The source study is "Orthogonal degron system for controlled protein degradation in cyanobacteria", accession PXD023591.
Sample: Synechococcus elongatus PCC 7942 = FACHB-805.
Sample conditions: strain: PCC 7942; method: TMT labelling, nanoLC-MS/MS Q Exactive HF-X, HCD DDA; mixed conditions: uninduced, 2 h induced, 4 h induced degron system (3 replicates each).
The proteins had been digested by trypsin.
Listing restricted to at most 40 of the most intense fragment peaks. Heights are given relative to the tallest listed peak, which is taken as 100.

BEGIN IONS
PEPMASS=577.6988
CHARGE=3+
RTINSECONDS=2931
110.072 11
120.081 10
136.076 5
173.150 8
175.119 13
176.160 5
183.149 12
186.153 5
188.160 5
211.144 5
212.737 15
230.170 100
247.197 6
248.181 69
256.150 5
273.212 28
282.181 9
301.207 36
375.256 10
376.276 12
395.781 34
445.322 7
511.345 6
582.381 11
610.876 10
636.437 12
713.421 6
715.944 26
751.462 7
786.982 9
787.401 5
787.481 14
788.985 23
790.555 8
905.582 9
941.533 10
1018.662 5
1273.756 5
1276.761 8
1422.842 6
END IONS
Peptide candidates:
#1 [TMT6plex]-APIAMIDGK[TMT6plex]K[TMT6plex] (prob. 99%)
Chemical formula: C70[13C]12H142N15[15N]3O19S
Monoisotopic mass: 1730.0733 Da
Error: +0.7 ppm
Backbone bonds with an ion: 7 of 9
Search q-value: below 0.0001
Observed mass: 1730.075 Da
Fragment matches: 230.170 intact tag, 273.212 a1, 282.181 internal PIA, 301.207 b1, 376.276 y1, 395.781 y3++, 511.345 b3, 582.381 b4, 610.876 y7++, 713.421 b5, 715.944 y9++, 790.555 y3, 905.582 y4, 941.533 b7, 1018.662 y5